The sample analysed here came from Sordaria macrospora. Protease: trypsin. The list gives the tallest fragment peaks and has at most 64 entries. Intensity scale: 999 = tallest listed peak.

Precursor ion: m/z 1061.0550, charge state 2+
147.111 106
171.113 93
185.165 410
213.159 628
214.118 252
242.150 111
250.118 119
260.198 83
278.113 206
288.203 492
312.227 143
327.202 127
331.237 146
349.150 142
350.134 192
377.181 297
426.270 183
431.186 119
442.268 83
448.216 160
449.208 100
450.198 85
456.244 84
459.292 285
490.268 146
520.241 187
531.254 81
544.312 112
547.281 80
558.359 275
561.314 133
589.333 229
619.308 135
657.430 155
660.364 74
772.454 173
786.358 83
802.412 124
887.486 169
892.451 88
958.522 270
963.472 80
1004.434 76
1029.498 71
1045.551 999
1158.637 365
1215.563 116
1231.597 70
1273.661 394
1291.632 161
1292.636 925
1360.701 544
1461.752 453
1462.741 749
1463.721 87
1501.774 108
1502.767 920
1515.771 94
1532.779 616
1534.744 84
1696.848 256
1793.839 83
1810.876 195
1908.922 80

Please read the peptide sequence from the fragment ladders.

Precursor m/z = 1061.0550, charge = 2+, neutral mass = 2120.095 Da.

y ladder, read from the C-terminal end, beginning with water plus a proton (19.018):
y1 147.111: +128.093 = K
y2 260.198: +113.087 = L/I
y3 331.237: +71.039 = A
y4 459.292: +128.055 = Q
y5 558.359: +99.067 = V
y6 657.430: +99.071 = V
y7 772.454: +115.024 = D
y8 887.486: +115.032 = maybe D
y9 958.522: +71.036 = A
y10 1045.551: +87.029 = S
y11 1158.637: +113.086 = L/I
y12 1273.661: +115.024 = D
y13 1360.701: +87.040 = S
y14 1461.752: +101.051 = T
y15 1532.779: +71.027 = A
Last y ion to whole peptide (MH+): 588.32 = a gap, left open

b ladder as read from the N-terminus, with a proton (1.007) as the base:
b2 213.159: +212.152 = a gap that could be L/I + V
b3 312.227: +99.068 = V
b4 426.270: +114.043 = N
b5 589.333: +163.063 = Y
b6 660.364: +71.031 = A
b? 963.472: +303.108 = a gap, left open

Together the steps give [gap 212.152]VNYATSDLSA[gap 115.032]DVVQALK, with each open stretch written as its mass. Leu and Ile weigh the same, so both are written L.

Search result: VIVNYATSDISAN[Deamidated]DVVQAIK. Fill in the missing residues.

- VI: calculated 212.152, observed 212.152
- N[Deamidated]: calculated 115.027, observed 115.032
The whole peptide comes to 2120.100 Da, against 2120.095 measured.

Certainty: 0.99
What each peak is: 147.111 [y_1] | 185.165 [a_2] | 213.159 [b_2] | 214.118 [internal VN] | 250.118 [internal NY-CO] | 260.198 [y_2] | 278.113 [internal NY] | 312.227 [b_3] | 327.202 [internal IVN] | 331.237 [y_3] | 349.150 [internal NYA] | 377.181 [internal VNY] | 426.270 [b_4] | 442.268 [y_4-NH3] | 448.216 [internal VNYA] | 450.198 [internal NYAT] | 459.292 [y_4] | 490.268 [internal IVNY] | 558.359 [y_5] | 589.333 [b_5] | 657.430 [y_6] | 660.364 [b_6] | 772.454 [y_7] | 887.486 [y_8] | 958.522 [y_9] | 963.472 [b_9] | 1045.551 [y_10] | 1158.637 [y_11] | 1273.661 [y_12] | 1360.701 [y_13] | 1461.752 [y_14] | 1515.771 [y_15-NH3] | 1532.779 [y_15]